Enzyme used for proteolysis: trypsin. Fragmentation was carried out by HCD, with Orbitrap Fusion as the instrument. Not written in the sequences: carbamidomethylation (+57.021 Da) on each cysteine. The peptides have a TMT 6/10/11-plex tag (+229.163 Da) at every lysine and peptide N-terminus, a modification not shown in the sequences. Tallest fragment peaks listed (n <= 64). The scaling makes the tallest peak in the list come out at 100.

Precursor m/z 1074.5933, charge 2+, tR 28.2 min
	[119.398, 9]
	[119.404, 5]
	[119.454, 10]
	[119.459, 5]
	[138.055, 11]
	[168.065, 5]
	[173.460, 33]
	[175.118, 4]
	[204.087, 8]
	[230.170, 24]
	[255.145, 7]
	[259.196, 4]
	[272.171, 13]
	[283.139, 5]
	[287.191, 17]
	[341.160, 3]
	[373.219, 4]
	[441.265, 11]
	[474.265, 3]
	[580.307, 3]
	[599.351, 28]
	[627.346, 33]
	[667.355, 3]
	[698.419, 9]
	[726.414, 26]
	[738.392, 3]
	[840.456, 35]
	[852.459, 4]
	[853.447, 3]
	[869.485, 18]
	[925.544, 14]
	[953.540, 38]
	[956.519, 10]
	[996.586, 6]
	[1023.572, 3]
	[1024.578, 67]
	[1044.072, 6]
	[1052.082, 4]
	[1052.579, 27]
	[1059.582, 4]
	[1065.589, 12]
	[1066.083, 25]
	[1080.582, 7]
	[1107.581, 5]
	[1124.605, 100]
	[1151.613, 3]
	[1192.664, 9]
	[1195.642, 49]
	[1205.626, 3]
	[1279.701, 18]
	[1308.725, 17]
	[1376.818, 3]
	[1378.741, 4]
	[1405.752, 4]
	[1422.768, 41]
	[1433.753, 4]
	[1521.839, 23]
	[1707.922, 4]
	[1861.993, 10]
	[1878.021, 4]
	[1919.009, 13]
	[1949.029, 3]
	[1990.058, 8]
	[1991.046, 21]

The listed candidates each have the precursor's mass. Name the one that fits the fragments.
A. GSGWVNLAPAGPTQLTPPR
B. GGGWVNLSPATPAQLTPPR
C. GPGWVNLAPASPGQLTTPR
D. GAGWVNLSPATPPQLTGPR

Answer: C
The number of matched b and y ions is 4 for A, 4 for B, 22 for C and 4 for D.

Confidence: 99%
Fragment assignments:
ion	m/z
y1	175.118
whole tag	230.170
y2-NH3	255.145
a1	259.196
y2	272.171
internal-PGQ	283.139
b1	287.191
internal-PGW	341.160
y3	373.219
b3	441.265
y4	474.265
a4	599.351
b4	627.346
internal-PGWVNL	667.355
a5	698.419
b5	726.414
b6	840.456
y8-NH3	852.459
y8	869.485
a7	925.544
b7	953.540
y9	956.519
a8	996.586
b8	1024.578
prec-H2O 2+	1065.589
prec-NH3 2+	1066.083
y11-NH3	1107.581
y11	1124.605
b10	1192.664
y12	1195.642
b11	1279.701
y13	1308.725
y14-NH3	1405.752
y14	1422.768
y15	1521.839
y16	1707.922
y18	1861.993